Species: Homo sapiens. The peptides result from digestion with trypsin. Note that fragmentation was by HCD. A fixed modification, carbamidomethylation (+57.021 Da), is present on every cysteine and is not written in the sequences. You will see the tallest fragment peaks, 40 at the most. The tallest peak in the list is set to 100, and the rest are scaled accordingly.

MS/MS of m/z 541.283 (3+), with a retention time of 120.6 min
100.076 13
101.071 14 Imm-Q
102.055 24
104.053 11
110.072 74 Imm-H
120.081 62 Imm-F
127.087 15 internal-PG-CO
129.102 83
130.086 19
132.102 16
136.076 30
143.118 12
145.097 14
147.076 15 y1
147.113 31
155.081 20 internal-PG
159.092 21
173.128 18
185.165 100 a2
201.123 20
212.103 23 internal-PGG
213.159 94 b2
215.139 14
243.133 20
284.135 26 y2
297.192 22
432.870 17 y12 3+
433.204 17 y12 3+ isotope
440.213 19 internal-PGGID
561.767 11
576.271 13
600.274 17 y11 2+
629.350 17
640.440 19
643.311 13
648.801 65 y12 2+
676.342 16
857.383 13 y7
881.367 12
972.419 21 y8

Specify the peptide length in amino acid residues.
Peptide length = 15 residues.

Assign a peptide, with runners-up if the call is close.
LVIPGGIDTSTHFHQ - near certain, 99%